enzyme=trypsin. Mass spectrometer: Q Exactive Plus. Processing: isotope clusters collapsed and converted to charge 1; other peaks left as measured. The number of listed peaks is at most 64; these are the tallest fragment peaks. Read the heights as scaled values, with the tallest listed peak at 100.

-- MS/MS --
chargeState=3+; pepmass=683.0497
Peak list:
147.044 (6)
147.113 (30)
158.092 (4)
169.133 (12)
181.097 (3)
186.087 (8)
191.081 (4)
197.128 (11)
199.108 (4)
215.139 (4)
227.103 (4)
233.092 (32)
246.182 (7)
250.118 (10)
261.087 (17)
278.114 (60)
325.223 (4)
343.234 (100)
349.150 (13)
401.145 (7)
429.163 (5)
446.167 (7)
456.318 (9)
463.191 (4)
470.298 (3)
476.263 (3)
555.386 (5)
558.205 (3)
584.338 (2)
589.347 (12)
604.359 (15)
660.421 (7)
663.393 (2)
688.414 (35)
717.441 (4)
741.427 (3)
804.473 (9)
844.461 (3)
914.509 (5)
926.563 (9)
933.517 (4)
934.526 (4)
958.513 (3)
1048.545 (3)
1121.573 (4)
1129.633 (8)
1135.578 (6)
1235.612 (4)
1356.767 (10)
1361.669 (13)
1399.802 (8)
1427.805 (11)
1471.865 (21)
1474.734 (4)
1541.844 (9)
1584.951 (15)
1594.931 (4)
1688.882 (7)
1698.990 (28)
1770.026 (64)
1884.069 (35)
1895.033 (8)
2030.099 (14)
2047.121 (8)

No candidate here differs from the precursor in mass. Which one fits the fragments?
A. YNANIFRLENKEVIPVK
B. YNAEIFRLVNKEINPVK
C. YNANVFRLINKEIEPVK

Chosen: A (YNANIFRLENKEVIPVK).

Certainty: 0.99
Interpreted peaks: 343.234 [y3]; 1770.026 [y15]; 278.114 [b2]; 1884.069 [y16]; 147.113 [y1]; 1698.990 [y14]; 1471.865 [y12]; 261.087 [b2-NH3]; 1584.951 [y13]; 349.150 [b3]; 169.133 [internal PV-CO]; 197.128 [internal PV]; 250.118 [a2]; 456.318 [y4]; 926.563 [y8]; 2047.121 [p]; 186.087 [internal NA]; 446.167 [b4-NH3]; 246.182 [y2]; 555.386 [y5]; 1121.573 [b9]; 463.191 [b4]; 325.223 [y3-H2O]; 158.092 [internal NA-CO]; 1235.612 [b10]; 1474.734 [b12-H2O]; 470.298 [internal KEVI]